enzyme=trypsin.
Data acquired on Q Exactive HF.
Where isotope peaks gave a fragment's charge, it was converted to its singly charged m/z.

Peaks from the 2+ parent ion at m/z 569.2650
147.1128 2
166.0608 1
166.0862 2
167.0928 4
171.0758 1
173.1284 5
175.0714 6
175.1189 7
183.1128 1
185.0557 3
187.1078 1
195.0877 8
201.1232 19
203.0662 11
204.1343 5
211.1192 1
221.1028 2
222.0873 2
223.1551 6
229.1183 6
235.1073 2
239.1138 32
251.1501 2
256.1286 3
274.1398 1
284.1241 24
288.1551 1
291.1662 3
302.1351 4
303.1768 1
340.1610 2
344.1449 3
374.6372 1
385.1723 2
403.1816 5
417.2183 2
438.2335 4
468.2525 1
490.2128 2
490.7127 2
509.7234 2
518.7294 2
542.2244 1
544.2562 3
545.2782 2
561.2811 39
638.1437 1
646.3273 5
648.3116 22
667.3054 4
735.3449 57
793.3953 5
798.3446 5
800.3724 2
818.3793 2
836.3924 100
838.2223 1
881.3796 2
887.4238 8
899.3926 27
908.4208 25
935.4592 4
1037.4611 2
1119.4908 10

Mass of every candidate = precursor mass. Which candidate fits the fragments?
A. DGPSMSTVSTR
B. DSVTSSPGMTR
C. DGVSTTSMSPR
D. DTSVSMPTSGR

Option B.

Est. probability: 99%
Peak labels: y(1) at 175.1189; y(5) at 561.2811; y(6) at 648.3116; y(7) at 735.3449; y(8) at 836.3924; y(9) at 935.4592; b(2) at 203.0662; b(3) at 302.1351; b(4) at 403.1816; b(5) at 490.2128; y(5)-NH3 at 544.2562; y(8)-H2O at 818.3793; b(2)-H2O at 185.0557; b(3)-H2O at 284.1241; b(4)-H2O at 385.1723; a(2) at 175.0714; a(3) at 274.1398; VT-CO internal at 173.1284; VT-H2O internal at 183.1128; SV internal at 187.1078; VT internal at 201.1232; SVT internal at 288.1551